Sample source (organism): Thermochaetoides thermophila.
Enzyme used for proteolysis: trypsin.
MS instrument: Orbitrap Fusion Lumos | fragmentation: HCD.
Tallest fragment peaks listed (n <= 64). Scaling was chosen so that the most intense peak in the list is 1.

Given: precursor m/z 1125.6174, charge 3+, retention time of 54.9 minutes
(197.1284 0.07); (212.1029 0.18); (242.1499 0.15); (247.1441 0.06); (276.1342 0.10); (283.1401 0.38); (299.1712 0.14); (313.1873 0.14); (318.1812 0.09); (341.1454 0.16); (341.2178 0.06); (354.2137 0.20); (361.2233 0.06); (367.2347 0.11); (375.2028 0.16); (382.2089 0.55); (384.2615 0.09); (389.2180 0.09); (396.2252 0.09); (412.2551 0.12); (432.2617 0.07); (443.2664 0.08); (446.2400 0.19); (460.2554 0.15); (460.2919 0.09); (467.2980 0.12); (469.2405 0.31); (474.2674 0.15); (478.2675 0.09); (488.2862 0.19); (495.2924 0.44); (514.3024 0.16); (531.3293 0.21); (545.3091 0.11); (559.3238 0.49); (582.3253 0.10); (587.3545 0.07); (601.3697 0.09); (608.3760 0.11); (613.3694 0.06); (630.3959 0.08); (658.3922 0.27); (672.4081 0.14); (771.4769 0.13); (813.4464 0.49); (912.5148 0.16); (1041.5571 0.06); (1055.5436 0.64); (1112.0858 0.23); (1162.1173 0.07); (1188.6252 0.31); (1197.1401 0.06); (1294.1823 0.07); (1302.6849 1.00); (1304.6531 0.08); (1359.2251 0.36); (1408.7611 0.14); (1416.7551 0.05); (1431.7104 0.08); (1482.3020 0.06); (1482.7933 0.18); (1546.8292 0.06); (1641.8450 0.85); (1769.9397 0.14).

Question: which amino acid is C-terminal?
R (arginine).

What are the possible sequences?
{"VALGAFVLPNAVIPNEKPLQDFEVPLEAVER": "99%"}

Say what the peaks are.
{"int. VP": 197.1284, "int. PN": 212.1029, "int. LQ": 242.1499, "int. FV": 247.1441, "int. GAF": 276.1342, "int. PNA": 283.1401, "int. ALGA": 313.1873, "int. AFV": 318.1812, "int. PNE": 341.1454, "b4": 341.2178, "int. GAFV": 375.2028, "int. PNAV": 382.2089, "a5": 384.2615, "int. LGAF": 389.2180, "int. LPNA": 396.2252, "b5": 412.2551, "int. KPLQ": 467.2980, "int. PNEK": 469.2405, "y4": 474.2674, "int. PNAVI": 495.2924, "a6": 531.3293, "b6": 559.3238, "a7": 630.3959, "b7": 658.3922, "b8": 771.4769, "y7": 813.4464, "y8": 912.5148, "y9": 1041.5571, "y18(2+)": 1055.5436, "y19(2+)": 1112.0858, "y10": 1188.6252, "y21(2+)": 1197.1401, "y23-17(2+)": 1294.1823, "y23(2+)": 1302.6849, "y24(2+)": 1359.2251, "y25(2+)": 1408.7611, "y12": 1431.7104, "y26(2+)": 1482.3020, "y26(2+) 13C": 1482.7933, "y14": 1641.8450, "y15": 1769.9397}